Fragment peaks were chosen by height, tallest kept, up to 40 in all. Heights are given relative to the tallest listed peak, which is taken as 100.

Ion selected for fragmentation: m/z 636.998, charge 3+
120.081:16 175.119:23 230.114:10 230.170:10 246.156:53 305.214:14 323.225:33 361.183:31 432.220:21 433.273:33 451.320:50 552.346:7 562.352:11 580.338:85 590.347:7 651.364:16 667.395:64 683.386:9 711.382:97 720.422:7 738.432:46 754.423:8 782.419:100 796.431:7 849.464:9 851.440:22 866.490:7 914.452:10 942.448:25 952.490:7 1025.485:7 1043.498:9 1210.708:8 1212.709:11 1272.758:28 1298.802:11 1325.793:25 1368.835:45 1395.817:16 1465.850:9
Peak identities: {"b4": 782.419, "b3": 711.382, "b2": 580.338, "y3": 667.395, "y1": 451.320, "y4": 738.432, "b1": 433.273, "b5": 942.448, "imm(F)": 120.081, "whole tag": 305.214, "y2-H2O": 562.352, "a5": 914.452, "internal-TQ": 230.114, "a3": 683.386, "y5-NH3": 849.464, "b6": 1043.498, "a4": 754.423, "y4-H2O": 720.422, "b6-H2O": 1025.485, "y5": 866.490, "a2": 552.346}
Possible peptides:
* [+304.2071]-QFMAC[+57.0215]TQASEK[+304.2071] 99%
Modified residues: a TMTpro tag on the N-terminus, carbamidomethylation on C5 and a TMTpro tag on K11
Elemental formula: C69[13C]14H135N17[15N]4O25S2
Explained intensity: 62%
Species: Rattus norvegicus

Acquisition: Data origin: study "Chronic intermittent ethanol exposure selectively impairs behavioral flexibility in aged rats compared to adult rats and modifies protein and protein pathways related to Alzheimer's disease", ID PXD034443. Source species: Rattus norvegicus. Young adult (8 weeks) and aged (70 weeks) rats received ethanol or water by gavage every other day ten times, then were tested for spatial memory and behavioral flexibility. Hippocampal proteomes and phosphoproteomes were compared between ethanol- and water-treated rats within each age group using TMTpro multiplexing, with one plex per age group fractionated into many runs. Sample details: material: hippocampus; time: aged (70 weeks old at start); tmt mix: ethanol gavage and water gavage rats; fraction: 6. Peptides were produced with trypsin as the protease. Analysis was carried out on Q Exactive HF.